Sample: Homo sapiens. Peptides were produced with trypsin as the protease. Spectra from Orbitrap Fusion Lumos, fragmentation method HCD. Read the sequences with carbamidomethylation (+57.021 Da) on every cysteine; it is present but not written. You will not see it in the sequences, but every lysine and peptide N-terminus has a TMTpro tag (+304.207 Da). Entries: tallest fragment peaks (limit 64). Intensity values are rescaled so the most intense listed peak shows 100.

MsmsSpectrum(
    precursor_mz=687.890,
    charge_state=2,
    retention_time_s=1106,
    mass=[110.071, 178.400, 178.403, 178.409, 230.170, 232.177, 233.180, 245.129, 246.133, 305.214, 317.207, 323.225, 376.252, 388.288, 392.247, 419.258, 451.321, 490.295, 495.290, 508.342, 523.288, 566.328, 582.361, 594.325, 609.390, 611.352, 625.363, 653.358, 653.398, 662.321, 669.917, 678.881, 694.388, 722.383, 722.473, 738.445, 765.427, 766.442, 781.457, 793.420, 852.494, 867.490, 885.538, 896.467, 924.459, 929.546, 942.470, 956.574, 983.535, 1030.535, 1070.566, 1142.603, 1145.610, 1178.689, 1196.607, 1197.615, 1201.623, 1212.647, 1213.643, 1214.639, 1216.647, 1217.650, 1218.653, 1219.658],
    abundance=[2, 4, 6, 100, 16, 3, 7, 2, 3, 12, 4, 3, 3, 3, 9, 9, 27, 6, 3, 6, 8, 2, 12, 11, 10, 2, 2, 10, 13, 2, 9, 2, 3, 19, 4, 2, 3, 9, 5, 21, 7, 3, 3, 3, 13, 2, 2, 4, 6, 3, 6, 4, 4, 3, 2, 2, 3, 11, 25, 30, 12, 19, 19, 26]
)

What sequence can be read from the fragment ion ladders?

Precursor (2+) at m/z 687.890: neutral mass 1373.765 Da.

y series (read from the C-terminus; start 19.018, water plus a proton):
y1 451.321: +432.303 = K(+304.21)
y2 582.361: +131.040 = M
y3 653.398: +71.037 = A
y4 781.457: +128.059 = Q
y5 852.494: +71.037 = A
y6 983.535: +131.041 = M
From the final y ion to the full peptide (MH+): 391.24 = S with the terminal +304.21

b series, reading in from the N-terminus, initial value a proton (1.007):
b1 392.247: +391.240 = S with the terminal +304.21
b2 523.288: +131.041 = M
b3 594.325: +71.037 = A
b4 722.383: +128.058 = Q
b5 793.420: +71.037 = A
b6 924.459: +131.039 = M
(MH+ - H2O) less the final b ion: 432.30 = K(+304.21)

The assignment is SMAQAMK, and calculation gives its mass as 1373.766 Da.

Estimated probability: 0.99
Labelled peaks:
305.214: tag ion
392.247: b1
451.321: y1
495.290: a2
523.288: b2
566.328: a3
582.361: y2
594.325: b3
653.398: y3
678.881: precursor-18^2
694.388: a4
722.383: b4
765.427: a5
781.457: y4
793.420: b5
852.494: y5
896.467: a6
924.459: b6
983.535: y6